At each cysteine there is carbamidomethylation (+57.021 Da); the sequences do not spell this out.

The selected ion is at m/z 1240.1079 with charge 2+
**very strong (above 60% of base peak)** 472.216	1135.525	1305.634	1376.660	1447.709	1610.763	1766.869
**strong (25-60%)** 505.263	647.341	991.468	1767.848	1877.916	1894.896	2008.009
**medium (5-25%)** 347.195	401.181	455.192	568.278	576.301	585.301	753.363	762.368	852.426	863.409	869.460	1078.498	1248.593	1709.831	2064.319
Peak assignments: y3 (347.20); y5 (505.26); y6 (576.30); y7 (647.34); y8 (762.37); y9 (863.41); y11 (991.47); y12 (1078.50); y13 (1135.53); y14 (1248.59); y15 (1305.63); y16 (1376.66); y17 (1447.71); y18 (1610.76); y19 (1709.83); y20 (1766.87); y21 (1894.90); y22 (2008.01); b4 (401.18); b5 (472.22); b6 (585.30); b9 (869.46); y21-NH3 (1877.92); b5-NH3 (455.19); b6-NH3 (568.28); b8-NH3 (753.36); b9-NH3 (852.43)
Top hit: ASNQAIQGVYAAGLGSGATDAASAAEK [confident, 99%]
Precursor mass error: +1.0 ppm
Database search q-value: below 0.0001

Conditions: The peptides result from digestion with trypsin. Instrument used: Q Exactive.